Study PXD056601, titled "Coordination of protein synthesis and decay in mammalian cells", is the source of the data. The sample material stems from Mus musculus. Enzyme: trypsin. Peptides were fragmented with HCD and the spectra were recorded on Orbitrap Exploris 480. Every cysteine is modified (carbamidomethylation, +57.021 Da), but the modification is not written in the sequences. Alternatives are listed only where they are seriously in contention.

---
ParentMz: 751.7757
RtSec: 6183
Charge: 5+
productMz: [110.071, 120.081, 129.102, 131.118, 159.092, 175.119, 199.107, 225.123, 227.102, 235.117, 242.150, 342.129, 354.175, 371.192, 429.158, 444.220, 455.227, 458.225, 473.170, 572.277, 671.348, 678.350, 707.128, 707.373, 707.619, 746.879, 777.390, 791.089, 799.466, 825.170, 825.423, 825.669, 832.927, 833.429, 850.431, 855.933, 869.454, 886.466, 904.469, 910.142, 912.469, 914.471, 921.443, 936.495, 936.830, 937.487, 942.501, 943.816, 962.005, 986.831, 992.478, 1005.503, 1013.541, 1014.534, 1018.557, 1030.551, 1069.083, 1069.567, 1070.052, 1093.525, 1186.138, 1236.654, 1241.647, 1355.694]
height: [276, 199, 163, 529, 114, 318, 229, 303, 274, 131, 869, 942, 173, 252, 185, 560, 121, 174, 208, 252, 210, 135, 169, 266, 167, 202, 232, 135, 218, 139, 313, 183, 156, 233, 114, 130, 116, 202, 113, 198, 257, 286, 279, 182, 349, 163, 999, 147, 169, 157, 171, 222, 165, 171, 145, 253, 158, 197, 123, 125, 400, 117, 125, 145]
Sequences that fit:
- LQESPEDMPAGQTPHTIVLFAHNDLVDKVQPGDR (99%)
Modifications: none
Molecular formula: C163H256N46O54S
Calculated monoisotopic mass: 3753.8421 Da
Error: +0.0 ppm
Explained intensity: 61%
Bond coverage: 22 of 33
From protein: DNA replication licensing factor MCM4 (Mcm4, P49717)
Residues: 353-386
Taxon: Mus musculus
Neutral mass: 3753.842 Da
Residues the ladder does not order: L1-Q2, P5-M8, G11-Q12, P14-H15, F20-A21, D24-L25, D27-K28, P31-D33
Peaks accounted for:
mz,ion
175.119,y1
444.220,y4
572.277,y5
671.348,y6
914.471,y8
1013.541,y9
1241.647,y11
1355.694,y12
678.350,y12^2
746.879,y13^2
855.933,y15^2
912.469,y16^2
962.005,y17^2
1018.557,y18^2
1069.083,y19^2
1186.138,y21^2
791.089,y21^3
1236.654,y22^2
886.466,y24^3
910.142,y25^3
942.501,y26^3
242.150,b2
371.192,b3
458.225,b4
225.123,b2-NH3
199.107,internal-TP
227.102,internal-PE
235.117,internal-PH
342.129,internal-PED
354.175,internal-PAGQ
455.227,internal-PAGQT
473.170,internal-PEDM
110.071,imm. H
120.081,imm. F